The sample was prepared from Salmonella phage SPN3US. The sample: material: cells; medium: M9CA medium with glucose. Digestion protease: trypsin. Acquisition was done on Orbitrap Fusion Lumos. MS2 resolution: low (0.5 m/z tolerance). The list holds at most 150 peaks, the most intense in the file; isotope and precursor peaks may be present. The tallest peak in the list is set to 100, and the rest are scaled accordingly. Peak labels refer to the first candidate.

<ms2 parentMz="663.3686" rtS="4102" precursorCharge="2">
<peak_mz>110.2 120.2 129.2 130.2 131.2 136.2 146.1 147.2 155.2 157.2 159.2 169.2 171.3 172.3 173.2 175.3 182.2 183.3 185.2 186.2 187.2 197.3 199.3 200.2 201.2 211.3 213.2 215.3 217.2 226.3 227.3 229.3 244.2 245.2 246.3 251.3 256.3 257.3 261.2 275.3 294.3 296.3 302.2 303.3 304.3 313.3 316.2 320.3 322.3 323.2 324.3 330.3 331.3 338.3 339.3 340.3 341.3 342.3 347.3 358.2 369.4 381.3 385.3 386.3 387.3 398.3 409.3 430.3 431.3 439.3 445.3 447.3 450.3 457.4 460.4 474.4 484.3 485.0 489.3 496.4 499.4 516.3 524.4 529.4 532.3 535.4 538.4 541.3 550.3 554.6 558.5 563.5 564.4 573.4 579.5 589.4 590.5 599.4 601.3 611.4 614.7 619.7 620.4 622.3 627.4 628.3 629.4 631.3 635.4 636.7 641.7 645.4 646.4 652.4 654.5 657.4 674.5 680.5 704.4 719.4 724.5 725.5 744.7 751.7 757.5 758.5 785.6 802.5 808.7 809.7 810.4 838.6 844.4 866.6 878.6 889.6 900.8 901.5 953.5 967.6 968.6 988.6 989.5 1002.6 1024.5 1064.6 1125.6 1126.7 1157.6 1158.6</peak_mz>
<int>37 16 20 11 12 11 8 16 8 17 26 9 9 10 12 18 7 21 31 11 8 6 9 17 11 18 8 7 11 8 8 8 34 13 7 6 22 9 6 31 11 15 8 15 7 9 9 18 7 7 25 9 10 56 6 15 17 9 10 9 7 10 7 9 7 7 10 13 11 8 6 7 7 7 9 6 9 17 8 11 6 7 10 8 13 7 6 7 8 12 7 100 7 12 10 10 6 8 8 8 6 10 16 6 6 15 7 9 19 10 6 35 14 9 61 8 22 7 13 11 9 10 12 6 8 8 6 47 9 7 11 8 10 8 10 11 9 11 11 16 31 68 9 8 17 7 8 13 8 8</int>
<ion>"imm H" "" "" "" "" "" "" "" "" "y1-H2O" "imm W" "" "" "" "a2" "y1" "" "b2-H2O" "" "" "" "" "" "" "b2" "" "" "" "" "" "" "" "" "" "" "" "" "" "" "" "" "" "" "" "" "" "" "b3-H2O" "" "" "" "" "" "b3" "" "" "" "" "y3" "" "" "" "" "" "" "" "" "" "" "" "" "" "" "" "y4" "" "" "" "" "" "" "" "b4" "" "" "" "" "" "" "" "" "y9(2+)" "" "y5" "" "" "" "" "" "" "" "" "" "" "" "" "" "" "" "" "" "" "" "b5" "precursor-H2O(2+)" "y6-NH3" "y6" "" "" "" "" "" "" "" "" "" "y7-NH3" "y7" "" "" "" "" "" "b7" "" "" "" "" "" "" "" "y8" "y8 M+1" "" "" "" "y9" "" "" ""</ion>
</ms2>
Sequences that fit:
  SLHWQTLLTAR: 0.99
PTMs: none
Molecular formula: C60H96N18O16
Precursor error: -1.9 ppm
Intensity explained: 31%
Bonds covered: 8 of 10
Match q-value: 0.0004